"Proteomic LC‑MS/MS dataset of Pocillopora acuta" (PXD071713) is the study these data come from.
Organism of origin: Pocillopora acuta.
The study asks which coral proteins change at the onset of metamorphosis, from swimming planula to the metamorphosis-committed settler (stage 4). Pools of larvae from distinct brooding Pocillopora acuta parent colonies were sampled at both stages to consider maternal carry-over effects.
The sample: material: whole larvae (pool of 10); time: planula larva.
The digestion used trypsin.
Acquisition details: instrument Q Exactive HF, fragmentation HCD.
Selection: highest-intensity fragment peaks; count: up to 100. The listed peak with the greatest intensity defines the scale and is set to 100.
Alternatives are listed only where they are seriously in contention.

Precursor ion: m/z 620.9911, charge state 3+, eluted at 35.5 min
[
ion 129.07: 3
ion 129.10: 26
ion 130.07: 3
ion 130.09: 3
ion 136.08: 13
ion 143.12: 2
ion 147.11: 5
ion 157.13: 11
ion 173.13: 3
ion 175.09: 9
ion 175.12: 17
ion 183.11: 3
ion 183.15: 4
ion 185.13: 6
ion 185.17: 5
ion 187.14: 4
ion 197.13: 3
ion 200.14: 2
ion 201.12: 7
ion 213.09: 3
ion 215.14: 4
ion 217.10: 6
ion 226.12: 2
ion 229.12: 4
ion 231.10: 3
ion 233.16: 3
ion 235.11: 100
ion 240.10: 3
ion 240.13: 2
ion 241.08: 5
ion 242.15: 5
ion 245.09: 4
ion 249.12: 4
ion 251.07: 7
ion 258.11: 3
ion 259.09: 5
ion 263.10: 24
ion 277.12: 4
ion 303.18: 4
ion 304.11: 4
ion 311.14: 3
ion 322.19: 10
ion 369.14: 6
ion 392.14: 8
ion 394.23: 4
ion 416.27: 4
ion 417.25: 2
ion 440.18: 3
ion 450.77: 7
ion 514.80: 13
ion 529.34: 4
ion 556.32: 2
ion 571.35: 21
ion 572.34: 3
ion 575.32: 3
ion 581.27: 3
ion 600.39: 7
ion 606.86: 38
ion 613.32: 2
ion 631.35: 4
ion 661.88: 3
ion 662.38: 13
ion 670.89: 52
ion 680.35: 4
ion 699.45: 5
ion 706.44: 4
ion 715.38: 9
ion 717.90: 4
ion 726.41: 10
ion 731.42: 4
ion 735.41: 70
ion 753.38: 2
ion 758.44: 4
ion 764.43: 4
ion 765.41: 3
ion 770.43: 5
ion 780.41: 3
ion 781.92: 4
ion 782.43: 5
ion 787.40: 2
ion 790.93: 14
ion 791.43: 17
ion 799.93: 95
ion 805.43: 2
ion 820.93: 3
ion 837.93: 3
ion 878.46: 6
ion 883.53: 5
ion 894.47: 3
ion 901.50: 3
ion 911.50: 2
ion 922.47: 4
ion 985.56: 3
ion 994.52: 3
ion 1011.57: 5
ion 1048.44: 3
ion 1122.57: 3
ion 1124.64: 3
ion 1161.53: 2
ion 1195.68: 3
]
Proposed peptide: DFEEQALQLRQNLTR
Conf.: 0.99
PTMs: none
Monoisotopic mass: 1859.9490 Da
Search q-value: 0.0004
Precursor neutral mass: 1859.951 Da
Residues the ladder does not order: D1-F2, Q11-T14
Marked peaks: 175.12 is y1, 631.35 is y5, 394.23 is y6++, 450.77 is y7++, 514.80 is y8++, 571.35 is y9++, 606.86 is y10++, 670.89 is y11++, 735.41 is y12++, 799.93 is y13++, 263.10 is b2, 392.14 is b3, 770.43 is y6-NH3, 1011.57 is y8-NH3, 1195.68 is y10-NH3, 661.88 is y11-H2O++, 662.38 is y11-NH3++, 726.41 is y12-H2O++, 790.93 is y13-H2O++, 245.09 is b2-H2O, 235.11 is a2, 157.13 is int(AL-CO), 185.13 is int(AL), 187.14 is int(LT-CO), 197.13 is int(LT-H2O), 215.14 is int(LT), 231.10 is int(EE-CO), 240.10 is int(EQ-H2O), 241.08 is int(EE-H2O), 242.15 is int(LQ), 249.12 is int(FE-CO), 258.11 is int(EQ), 259.09 is int(EE), 277.12 is int(FE), 791.43 is y13-H2O++ M+1